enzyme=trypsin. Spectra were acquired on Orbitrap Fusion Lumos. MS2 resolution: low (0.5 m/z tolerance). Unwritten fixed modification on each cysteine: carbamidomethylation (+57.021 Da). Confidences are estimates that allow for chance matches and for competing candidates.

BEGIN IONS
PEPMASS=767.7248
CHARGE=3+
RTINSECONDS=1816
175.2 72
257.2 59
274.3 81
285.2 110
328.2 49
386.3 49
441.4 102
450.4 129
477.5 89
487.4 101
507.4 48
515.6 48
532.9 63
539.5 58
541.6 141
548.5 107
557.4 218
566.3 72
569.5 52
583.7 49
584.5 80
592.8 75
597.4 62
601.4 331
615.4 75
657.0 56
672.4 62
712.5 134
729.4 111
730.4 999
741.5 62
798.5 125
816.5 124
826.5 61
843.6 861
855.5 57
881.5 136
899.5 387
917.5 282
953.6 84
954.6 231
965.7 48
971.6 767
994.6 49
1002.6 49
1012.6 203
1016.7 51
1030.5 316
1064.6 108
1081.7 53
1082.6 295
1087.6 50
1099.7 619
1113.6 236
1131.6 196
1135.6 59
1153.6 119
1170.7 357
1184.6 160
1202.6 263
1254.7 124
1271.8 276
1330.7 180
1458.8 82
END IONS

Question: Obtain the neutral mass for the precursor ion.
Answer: 2300.153 Da, obtained as 3 × (m/z − 1.00728).

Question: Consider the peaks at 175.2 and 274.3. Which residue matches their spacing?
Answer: The separation is 99.1, consistent with valine (V) at residue mass 99.1.

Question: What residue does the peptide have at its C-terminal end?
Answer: R (arginine).

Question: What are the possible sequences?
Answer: FHTQTGGSTLTAQQIENNVVR - near certain, 99%

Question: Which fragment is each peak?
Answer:
| m/z | ion |
|---|---|
| 175.2 | y1 |
| 274.3 | y2 |
| 487.4 | y4 |
| 601.4 | y5 |
| 730.4 | y6 |
| 843.6 | y7 |
| 971.6 | y8 |
| 1099.7 | y9 |
| 1170.7 | y10 |
| 1271.8 | y11 |
| 285.2 | b2 |
| 386.3 | b3 |
| 615.4 | b5 |
| 672.4 | b6 |
| 729.4 | b7 |
| 816.5 | b8 |
| 917.5 | b9 |
| 1030.5 | b10 |
| 1131.6 | b11 |
| 566.3 | b11++ |
| 1202.6 | b12 |
| 1330.7 | b13 |
| 1458.8 | b14 |
| 584.5 | y5-NH3 |
| 826.5 | y7-NH3 |
| 953.6 | y8-H2O |
| 954.6 | y8-NH3 |
| 1081.7 | y9-H2O |
| 1082.6 | y9-NH3 |
| 1153.6 | y10-NH3 |
| 1254.7 | y11-NH3 |
| 597.4 | b5-H2O |
| 798.5 | b8-H2O |
| 1012.6 | b10-H2O |
| 1113.6 | b11-H2O |
| 557.4 | b11-H2O++ |
| 1184.6 | b12-H2O |
| 592.8 | b12-H2O++ |
| 657.0 | b13-H2O++ |
| 712.5 | y6-H2O or b7-NH3 |

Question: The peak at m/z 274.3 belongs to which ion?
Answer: The signal at m/z 274.3 is annotated y2: the last 2 residues (VR), charge 1+.

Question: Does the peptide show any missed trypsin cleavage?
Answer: It has none.

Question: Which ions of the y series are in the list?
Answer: y1, y2, y4, y5, y6, y7, y8, y9, y10 and y11.

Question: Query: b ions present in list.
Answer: b2, b3, b5, b6, b7, b8, b9, b10, b11, b12, b13 and b14.